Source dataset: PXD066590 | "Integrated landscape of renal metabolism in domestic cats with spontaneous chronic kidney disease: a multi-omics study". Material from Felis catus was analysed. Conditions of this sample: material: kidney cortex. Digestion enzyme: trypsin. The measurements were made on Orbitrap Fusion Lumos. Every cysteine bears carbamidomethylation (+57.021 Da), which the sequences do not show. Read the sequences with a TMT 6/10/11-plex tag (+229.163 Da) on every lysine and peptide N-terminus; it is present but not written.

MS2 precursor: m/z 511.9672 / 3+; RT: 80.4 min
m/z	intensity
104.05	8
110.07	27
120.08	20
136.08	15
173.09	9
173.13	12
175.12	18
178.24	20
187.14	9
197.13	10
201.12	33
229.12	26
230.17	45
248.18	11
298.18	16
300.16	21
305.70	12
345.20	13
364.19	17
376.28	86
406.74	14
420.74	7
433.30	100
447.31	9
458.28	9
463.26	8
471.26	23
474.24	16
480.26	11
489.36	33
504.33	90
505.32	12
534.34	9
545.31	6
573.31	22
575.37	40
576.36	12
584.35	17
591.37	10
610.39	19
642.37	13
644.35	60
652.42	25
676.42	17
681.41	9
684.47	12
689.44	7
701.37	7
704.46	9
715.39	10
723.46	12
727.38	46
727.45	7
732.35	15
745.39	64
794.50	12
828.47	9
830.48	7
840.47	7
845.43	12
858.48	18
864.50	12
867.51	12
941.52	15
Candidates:
1. N(deam)EVATLTAAGK, confident, 99%
Modified residues: deamidation on N1
Theoretical neutral mass: 1532.8816 Da
Error: -1.2 ppm
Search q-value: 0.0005
Protein: ATP synthase subunit gamma (ATP5F1C, A0ABI7YGW2)
Position in protein: 116-126
Species: Felis catus
Observed mass: 1532.880 Da
Residues whose order the peaks leave open: none
Fragment matches: 376.28 y1, 433.30 y2, 504.33 y3, 575.37 y4, 676.42 y5, 345.20 b1, 474.24 b2, 573.31 b3, 644.35 b4, 745.39 b5, 858.48 b6, 727.38 b5-H2O, 840.47 b6-H2O, 941.52 b7-H2O, 545.31 a3, 830.48 a6, 173.09 AT internal, 201.12 EV-CO internal, 229.12 EV internal, 300.16 EVA internal, 230.17 cleaved tag